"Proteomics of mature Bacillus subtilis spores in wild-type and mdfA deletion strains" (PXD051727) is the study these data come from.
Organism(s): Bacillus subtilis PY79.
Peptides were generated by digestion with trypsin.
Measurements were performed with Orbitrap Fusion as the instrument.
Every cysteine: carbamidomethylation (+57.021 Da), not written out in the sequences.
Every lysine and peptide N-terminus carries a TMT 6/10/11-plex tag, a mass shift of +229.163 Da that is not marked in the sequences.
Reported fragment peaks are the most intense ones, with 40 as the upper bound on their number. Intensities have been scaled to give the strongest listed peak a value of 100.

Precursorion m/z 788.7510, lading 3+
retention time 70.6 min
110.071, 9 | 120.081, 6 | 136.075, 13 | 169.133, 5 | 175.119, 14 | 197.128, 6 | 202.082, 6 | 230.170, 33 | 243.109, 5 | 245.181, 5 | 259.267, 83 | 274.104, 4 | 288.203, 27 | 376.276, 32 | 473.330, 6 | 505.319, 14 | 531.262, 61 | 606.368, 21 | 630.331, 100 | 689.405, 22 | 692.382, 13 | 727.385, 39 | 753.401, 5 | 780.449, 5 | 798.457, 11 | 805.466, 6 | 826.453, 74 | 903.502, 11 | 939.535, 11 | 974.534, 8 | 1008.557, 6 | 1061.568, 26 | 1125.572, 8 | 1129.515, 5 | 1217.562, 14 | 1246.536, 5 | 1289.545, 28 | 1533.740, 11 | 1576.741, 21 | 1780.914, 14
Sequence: DADVPVISNVSADVM(+15.99)TEK
Estimated confidence: 99%
Also possible: none found
Calculated monoisotopic mass: 2363.2296 Da
Precursor mass error: +0.7 ppm
Cleavages seen: 10 of 17
Protein: Malonyl CoA-acyl carrier protein transacylase (fabD, P71019)
Protein positions: 223-240
Peak assignments:
110.071, 9 [?] | 120.081, 6 [?] | 136.075, 13 [?] | 169.133, 5 [VP-28 internal] | 175.119, 14 [?] | 197.128, 6 [VP internal] | 202.082, 6 [SN internal] | 230.170, 33 [intact tag] | 243.109, 5 [?] | 245.181, 5 [?] | 259.267, 83 [?] | 274.104, 4 [SAD internal] | 288.203, 27 [?] | 376.276, 32 [y1] | 473.330, 6 [?] | 505.319, 14 [y2] | 531.262, 61 [b3] | 606.368, 21 [y3] | 630.331, 100 [b4] | 689.405, 22 [y4-64] | 692.382, 13 [?] | 727.385, 39 [b5] | 753.401, 5 [y4] | 780.449, 5 [?] | 798.457, 11 [a6] | 805.466, 6 [?] | 826.453, 74 [b6] | 903.502, 11 [y6-64] | 939.535, 11 [b7] | 974.534, 8 [y7-64] | 1008.557, 6 [b8-18] | 1061.568, 26 [y8-64] | 1125.572, 8 [y8] | 1129.515, 5 [?] | 1217.562, 14 [?] | 1246.536, 5 [?] | 1289.545, 28 [?] | 1533.740, 11 [?] | 1576.741, 21 [?] | 1780.914, 14 [?]